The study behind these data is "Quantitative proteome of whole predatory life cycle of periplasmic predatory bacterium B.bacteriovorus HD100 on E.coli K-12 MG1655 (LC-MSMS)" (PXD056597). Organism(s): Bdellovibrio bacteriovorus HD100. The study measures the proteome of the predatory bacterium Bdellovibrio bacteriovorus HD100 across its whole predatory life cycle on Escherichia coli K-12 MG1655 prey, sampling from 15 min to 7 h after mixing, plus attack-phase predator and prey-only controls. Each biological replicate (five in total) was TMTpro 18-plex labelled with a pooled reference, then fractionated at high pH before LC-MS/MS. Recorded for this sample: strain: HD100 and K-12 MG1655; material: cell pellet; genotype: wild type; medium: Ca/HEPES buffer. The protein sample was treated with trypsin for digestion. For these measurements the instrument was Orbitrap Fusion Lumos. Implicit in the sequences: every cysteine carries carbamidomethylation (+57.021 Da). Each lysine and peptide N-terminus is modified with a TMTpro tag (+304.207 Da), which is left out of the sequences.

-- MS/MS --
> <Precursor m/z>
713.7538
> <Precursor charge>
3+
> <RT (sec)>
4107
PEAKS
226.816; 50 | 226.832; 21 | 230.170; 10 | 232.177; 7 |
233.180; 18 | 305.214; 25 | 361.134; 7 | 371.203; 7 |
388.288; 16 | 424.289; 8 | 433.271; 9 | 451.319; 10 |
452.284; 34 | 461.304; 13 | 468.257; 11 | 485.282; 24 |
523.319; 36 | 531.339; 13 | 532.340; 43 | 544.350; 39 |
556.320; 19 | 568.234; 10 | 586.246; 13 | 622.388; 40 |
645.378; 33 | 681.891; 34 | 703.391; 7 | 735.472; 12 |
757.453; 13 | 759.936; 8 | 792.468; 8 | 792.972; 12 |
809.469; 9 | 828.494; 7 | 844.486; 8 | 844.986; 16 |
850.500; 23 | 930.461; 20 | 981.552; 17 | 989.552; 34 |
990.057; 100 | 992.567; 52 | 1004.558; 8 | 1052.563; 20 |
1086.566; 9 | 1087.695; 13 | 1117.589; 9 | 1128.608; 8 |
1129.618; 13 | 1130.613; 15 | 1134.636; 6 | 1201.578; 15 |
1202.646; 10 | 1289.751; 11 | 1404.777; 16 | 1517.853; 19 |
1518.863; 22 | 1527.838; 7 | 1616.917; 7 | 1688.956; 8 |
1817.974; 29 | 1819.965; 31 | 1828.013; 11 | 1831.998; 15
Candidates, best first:
1. FAVIDSDVKAPNVR [secure]
Mods: only the fixed ones
Share of listed intensity explained: 39%
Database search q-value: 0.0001
Source protein: BMP family ABC transporter substrate-binding protein (B9G79_16100, A0A1Z3NBX7)
Neutral mass: 2138.240 Da
Order taken from the database: S6-D7, V8-K9, P11-R14
Peak annotations:
  305.214 whole tag
  371.203 y3-NH3
  424.289 a1
  452.284 b1
  468.257 y4-NH3
  485.282 y4
  523.319 b2
  544.350 y7^2+
  556.320 y5
  622.388 b3
  645.378 y9^2+
  735.472 b4
  792.468 b9^2+
  792.972 b9^2+ isotope
  844.486 y13^2+
  844.986 y13^2+ isotope
  850.500 b5
  1052.563 b7
  1087.695 y7
  1289.751 y9
  1404.777 y10
  1517.853 y11
  1518.863 y11 isotope
  1616.917 y12